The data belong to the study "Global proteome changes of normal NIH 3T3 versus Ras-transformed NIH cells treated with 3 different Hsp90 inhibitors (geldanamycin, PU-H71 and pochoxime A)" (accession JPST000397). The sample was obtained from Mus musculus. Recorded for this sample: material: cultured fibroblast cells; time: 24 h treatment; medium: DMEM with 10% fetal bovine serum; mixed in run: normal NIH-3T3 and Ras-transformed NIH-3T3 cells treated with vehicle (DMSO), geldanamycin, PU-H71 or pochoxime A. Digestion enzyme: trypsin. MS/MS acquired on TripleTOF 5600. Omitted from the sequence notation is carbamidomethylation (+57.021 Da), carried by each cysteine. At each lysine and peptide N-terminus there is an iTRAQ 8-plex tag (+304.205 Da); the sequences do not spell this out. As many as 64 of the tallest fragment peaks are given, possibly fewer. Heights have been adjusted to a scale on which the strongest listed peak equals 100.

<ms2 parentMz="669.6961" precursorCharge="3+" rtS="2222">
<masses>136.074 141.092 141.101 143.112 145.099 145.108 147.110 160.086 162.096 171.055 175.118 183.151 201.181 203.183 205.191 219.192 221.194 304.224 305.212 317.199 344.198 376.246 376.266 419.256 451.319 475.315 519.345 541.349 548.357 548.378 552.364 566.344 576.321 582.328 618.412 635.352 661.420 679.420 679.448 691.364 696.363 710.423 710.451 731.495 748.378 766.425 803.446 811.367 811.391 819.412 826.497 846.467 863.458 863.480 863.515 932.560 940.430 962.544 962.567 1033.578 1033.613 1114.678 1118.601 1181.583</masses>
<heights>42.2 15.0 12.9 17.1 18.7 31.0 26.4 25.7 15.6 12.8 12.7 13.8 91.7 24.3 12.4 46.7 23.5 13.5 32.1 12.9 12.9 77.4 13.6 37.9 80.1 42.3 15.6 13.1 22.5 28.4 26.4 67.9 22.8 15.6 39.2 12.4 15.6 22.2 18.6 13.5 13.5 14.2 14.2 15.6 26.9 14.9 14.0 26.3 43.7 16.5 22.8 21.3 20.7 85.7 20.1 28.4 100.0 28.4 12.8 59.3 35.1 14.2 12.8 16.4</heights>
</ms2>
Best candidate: NYNDELQFLDK
Certainty: almost certain, 99%
Modifications: only the fixed ones; Elemental formula: C76[13C]14H139N21[15N]2O28; Theoretical neutral mass: 2006.0570 Da; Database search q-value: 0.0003; Protein: RNA-splicing ligase RtcB homolog (Rtcb, Q99LF4); Protein positions: 4-14; Measured neutral mass: 2006.066 Da; Order taken from the database: L6-Q7
Explained peaks:
  136.074 immonium Y
  305.212 whole tag
  419.256 b1
  451.319 y1
  566.344 y2
  582.328 b2
  661.420 y3-H2O
  679.420 y3
  696.363 b3
  811.391 b4
  826.497 y4
  940.430 b5
  1181.583 b7